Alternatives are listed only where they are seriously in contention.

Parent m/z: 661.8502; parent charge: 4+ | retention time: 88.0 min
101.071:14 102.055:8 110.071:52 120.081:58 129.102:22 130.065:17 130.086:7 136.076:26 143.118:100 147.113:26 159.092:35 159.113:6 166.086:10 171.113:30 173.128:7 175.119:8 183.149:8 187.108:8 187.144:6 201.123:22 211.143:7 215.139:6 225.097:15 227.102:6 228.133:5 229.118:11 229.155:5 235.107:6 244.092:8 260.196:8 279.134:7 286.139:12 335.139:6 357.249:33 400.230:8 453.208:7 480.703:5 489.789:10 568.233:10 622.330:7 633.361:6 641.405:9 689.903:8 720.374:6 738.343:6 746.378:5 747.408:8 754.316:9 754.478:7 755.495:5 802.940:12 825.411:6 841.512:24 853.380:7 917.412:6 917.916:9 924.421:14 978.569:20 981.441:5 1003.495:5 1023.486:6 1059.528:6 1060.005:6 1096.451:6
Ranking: {"AVDLSHN[Deamidated]WVQDLSSIHSLGNLPLK": "good"}
Molecular formula: C118H186N32O37
Calculated monoisotopic mass: 2643.3657 Da
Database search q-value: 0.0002
Protein match: Nuclear RNA export factor 2 (nxf2, Q9VV73)
Taxon: Drosophila melanogaster
Neutral mass: 2643.372 Da
Stretches of unproven order: A1-V2, L4-S5, H6-N7, Q10-D11, S13-I15, L18-L21
Assignments: y(1) = 147.113; y(2) = 260.196; y(3) = 357.249; y(7) = 754.478; y(8) = 841.512; y(9) = 978.569; y(9)^2+ = 489.789; y(12)^2+ = 633.361; y(13)^2+ = 689.903; y(19)^3+ = 720.374; b(2) = 171.113; b(3) = 286.139; b(7) = 738.343; b(8) = 924.421; b(9) = 1023.486; y(1)-H2O = 129.102; y(1)-NH3 = 130.086; y(15)-NH3^2+ = 802.940; a(2) = 143.118; LS-CO internal = 173.128; LP-CO internal = 183.149; LS internal = 201.123; LP internal = 211.143; SH internal = 225.097; VQ internal = 228.133; DL internal = 229.118; QD internal = 244.092; DLSH internal = 453.208; imm. Q = 101.071; imm. H = 110.071; imm. W = 159.092

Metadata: Origin (species): Drosophila melanogaster. Protein cleavage by trypsin. Mass spectrometer: Q Exactive. Fragmentation method: HCD.